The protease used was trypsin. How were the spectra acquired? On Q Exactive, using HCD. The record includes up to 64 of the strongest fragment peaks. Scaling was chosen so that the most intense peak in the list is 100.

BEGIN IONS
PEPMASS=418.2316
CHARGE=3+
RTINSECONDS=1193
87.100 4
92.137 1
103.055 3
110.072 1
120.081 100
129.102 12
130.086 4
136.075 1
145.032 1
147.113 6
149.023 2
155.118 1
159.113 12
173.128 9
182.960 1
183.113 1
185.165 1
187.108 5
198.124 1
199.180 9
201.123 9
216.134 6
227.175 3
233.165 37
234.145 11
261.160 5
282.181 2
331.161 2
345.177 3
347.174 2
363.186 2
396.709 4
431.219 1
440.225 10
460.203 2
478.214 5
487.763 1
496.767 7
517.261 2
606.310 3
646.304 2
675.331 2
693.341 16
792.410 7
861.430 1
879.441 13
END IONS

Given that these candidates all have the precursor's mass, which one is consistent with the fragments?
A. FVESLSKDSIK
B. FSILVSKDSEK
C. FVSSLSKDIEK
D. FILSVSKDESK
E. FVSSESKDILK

D, sequence FILSVSKDESK.

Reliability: confident
Peak annotations: 120.081 [imm F], 233.165 [a2], 693.341 [y6], 879.441 [y8], 129.102 [y1-H2O], 159.113 [internal SV-CO], 234.145 [y2], 440.225 [y8++], 201.123 [internal LS], 199.180 [internal IL-CO], 173.128 [internal LS-CO], 496.767 [y9++], 792.410 [y7], 216.134 [y2-H2O], 147.113 [y1], 478.214 [y4], 261.160 [b2], 187.108 [internal SV], 130.086 [y1-NH3], 396.709 [y7++], 227.175 [internal IL], 606.310 [y5], 345.177 [y3-H2O], 363.186 [y3], 347.174 [y6++], 460.203 [y4-H2O], 675.331 [y6-H2O], 331.161 [internal SKD], 487.763 [y9-H2O++], 861.430 [y8-H2O], 431.219 [y8-H2O++], 183.113 [internal LS-H2O]